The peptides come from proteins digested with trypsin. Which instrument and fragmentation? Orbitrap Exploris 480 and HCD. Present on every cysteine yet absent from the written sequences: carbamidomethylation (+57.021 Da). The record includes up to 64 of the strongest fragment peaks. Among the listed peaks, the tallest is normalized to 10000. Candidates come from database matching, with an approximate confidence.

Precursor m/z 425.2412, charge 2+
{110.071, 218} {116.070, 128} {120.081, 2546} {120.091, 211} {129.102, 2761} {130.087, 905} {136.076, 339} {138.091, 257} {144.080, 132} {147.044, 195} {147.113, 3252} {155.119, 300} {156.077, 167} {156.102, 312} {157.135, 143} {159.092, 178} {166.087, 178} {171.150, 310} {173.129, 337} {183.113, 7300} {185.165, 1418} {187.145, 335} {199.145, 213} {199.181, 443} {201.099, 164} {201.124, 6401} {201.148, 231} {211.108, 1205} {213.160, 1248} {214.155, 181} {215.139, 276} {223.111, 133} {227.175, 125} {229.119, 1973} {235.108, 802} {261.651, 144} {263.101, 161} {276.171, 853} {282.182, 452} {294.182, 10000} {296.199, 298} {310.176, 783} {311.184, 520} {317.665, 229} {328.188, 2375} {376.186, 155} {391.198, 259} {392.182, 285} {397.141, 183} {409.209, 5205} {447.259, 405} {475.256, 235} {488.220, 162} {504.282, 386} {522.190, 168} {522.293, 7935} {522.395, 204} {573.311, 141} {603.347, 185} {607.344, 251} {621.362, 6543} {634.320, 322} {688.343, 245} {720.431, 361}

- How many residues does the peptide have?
  The peptide has 7 residues.

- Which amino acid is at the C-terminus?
  That is lysine (K).

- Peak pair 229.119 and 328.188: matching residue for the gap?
  Observed 99.069, residue mass 99.068, matched to valine (V).

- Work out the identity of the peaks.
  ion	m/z
y1	147.113
y2	294.182
y3	409.209
y4	522.293
y4^2+	261.651
y5	621.362
y5^2+	311.184
y6	720.431
b2	229.119
b3	328.188
y1-H2O	129.102
y1-NH3	130.087
y2-H2O	276.171
y3-H2O	391.198
y3-NH3	392.182
y4-H2O	504.282
y5-H2O	603.347
b2-H2O	211.108
b3-H2O	310.176
a2	201.124
internal VV-CO	171.150
internal VL-CO	185.165
internal VV	199.145
internal VL	213.160
internal DF-CO	235.108
internal DF	263.101
internal LDF	376.186
internal VLDF	475.256
imm F	120.081

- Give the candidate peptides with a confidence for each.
  #1 EVVLDFK | near certain, 99%

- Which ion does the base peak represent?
  That peak, m/z 294.182, is y2: the last 2 residues (FK), charge 1+.

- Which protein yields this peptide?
  Apolipoprotein Bb, tandem duplicate 1 isoform X1 (apobb.1, A0A8M2B7H0), residues 2855 to 2861; number of other genes with the same peptide: 1.